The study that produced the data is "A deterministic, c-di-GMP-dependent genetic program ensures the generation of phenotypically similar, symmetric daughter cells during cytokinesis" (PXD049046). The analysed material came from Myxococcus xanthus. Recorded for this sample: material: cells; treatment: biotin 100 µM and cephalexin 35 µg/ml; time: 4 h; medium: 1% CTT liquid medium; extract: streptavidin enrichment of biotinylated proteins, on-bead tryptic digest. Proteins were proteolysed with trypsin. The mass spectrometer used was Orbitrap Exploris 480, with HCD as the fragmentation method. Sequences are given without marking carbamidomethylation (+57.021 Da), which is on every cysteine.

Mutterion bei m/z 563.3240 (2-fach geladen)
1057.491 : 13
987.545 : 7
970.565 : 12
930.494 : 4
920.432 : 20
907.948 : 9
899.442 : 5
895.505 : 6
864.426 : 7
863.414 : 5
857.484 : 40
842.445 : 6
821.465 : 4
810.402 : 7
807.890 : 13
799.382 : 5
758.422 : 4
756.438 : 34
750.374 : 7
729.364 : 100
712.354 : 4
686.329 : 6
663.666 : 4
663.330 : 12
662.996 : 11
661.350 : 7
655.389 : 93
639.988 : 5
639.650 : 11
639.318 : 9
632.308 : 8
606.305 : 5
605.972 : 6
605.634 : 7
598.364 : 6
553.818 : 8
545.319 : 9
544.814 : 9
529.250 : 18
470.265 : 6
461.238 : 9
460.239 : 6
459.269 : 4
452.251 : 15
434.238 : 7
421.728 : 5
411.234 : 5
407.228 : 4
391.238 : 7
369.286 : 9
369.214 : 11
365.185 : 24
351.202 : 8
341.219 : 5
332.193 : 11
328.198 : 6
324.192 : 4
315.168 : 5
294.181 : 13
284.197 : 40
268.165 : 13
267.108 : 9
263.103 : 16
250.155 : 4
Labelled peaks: y_7 = 632.308, y_8 +P = 729.364, y_8(2+) = 365.185, y_9 +I = 842.445, y_9(2+) = 421.728, b_3 +LGI = 284.197, internal IPG = 268.165
Match: LGIIPGGGGTQR, probability 85%; else GPLTTPVGGGIR as its M+1 isotope, probability 10%
Different peptides fit this precursor.
Calculated monoisotopic mass: 1124.6302 Da
Intensity explained: 25%
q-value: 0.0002
Neutral mass: 1124.633 Da
Stretches of unproven order: L1-I3, G6-R12
Further peaks fit a co-eluting peptide: DFATSIDKNTVHGSDSLENAK [z=4] - b_2 = 263.103, y_3 = 332.193, y_4 = 461.238, y_6 = 661.350, y_8 = 863.414, y_9 = 920.432, y_10 = 1057.491